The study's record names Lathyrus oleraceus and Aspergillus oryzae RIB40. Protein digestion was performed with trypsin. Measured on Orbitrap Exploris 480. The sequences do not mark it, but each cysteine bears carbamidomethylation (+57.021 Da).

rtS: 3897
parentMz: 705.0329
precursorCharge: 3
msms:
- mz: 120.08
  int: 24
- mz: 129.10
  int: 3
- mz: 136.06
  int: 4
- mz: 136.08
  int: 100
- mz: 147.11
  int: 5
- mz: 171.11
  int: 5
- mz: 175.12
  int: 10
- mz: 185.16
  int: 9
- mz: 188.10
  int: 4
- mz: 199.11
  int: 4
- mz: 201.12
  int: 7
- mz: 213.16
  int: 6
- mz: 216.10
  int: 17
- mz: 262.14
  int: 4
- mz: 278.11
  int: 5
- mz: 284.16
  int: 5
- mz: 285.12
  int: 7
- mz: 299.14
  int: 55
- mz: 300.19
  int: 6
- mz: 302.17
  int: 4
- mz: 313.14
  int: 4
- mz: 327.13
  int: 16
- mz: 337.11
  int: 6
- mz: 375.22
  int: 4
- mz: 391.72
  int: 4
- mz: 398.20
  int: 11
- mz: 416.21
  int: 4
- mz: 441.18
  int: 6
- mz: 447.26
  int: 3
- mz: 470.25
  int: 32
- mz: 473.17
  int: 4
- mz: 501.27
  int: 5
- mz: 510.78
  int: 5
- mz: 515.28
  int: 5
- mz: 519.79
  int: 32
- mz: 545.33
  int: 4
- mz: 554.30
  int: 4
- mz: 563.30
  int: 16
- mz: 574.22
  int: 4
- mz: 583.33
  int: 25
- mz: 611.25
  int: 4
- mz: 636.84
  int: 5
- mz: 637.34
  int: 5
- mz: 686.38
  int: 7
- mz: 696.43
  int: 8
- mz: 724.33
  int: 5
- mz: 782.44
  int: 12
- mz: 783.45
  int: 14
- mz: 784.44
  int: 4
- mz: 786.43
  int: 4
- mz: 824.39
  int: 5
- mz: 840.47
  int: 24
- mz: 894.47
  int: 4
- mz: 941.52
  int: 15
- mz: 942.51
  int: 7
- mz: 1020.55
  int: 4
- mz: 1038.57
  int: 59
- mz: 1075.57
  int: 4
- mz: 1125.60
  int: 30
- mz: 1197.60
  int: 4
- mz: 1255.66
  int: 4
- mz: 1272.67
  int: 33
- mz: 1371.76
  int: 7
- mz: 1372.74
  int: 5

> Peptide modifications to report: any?
No, there is none to report.

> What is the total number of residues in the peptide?
Its length is 19 residues.

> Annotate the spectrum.
175.12 -> y1 +R, 470.25 -> y4 +GTH, 583.33 -> y5 +I, 783.45 -> y7 +SL, 840.47 -> y8 +G, 941.52 -> y9 +T, 1038.57 -> y10 +P, 519.79 -> y10 2+, 1125.60 -> y11 +S, 563.30 -> y11 2+, 1272.67 -> y12 +F, 636.84 -> y12 2+, 686.38 -> y13 2+ +V, 786.43 -> y15 2+ +SL, 327.13 -> b2 +YY, 441.18 -> b3 +N, 1020.55 -> y10-H2O, 510.78 -> y10-H2O 2+, 554.30 -> y11-H2O 2+, 1255.66 -> y12-NH3, 611.25 -> b5-H2O, 724.33 -> b6-H2O, 824.39 -> b7-NH3, 299.14 -> a2, 171.11 -> internal IG, 185.16 -> internal LV-CO, 188.10 -> internal NT-CO, 199.11 -> internal PT, 201.12 -> internal SL, 213.16 -> internal LV, 216.10 -> internal NT, 278.11 -> internal YN, 284.16 -> internal TSL-H2O, 300.19 -> internal SLV, 302.17 -> internal TSL, 416.21 -> internal NTSL, 120.08 -> Imm-F, 136.08 -> Imm-Y

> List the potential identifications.
YYNTSLVFSPTGSLIGTHR (90%)

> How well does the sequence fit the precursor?
The error is +6.1 ppm relative to the theoretical m/z of 705.0286.